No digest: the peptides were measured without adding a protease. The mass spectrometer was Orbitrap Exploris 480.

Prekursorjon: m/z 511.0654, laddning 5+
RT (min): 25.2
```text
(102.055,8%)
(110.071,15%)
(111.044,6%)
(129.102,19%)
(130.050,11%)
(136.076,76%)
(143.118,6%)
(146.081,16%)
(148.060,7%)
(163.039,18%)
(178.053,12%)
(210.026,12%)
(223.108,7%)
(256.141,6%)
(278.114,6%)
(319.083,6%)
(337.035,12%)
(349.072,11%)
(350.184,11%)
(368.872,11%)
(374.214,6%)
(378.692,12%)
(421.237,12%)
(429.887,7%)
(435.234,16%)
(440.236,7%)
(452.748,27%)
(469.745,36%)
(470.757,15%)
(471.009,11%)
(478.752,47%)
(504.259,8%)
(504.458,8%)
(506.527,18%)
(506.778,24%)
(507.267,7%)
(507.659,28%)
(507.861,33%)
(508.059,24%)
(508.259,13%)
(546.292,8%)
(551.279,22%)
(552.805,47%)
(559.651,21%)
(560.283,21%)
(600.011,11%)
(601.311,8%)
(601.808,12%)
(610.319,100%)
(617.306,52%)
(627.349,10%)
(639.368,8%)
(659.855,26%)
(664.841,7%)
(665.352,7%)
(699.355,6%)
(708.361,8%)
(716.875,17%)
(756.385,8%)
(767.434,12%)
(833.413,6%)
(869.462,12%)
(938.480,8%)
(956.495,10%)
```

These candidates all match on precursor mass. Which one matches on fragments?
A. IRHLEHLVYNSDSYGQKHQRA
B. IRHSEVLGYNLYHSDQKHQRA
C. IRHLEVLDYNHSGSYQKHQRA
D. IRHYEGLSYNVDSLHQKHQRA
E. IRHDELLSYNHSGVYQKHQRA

D
b and y ions matched in the spectrum: 4 for A, 4 for B, 4 for C, 21 for D and 5 for E.

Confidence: 0.99
Assigned peaks: y10^2 (610.319), immonium Y (136.076), b10^2 (617.306), b8^2 (478.752), y9^2 (552.805), b8-H2O^2 (469.745), parent-NH3^5 isotope (507.861), parent-NH3^5 (507.659), y7^2 (452.748), y11^2 (659.855), parent-NH3^5 2nd isotope (508.059), b9-H2O^2 (551.279), b9^2 (560.283), y12^2 (716.875), b7^2 (435.234), immonium H (110.071), parent-NH3^5 3rd isotope (508.259), y10-NH3^2 (601.808), b6^2 (378.692), y6 (767.434), b7 (869.462), b5^2 (350.184), y9^3 (368.872), b8 (956.495), y5 (639.368), b6 (756.385), b8-H2O (938.480), y12-NH3^2 (708.361), immonium E (102.055), y10-H2O^2 (601.311), y11^3 (440.236), YN internal (278.114), y3 (374.214), y14-NH3^2 (833.413), y4^2 (256.141), b5 (699.355)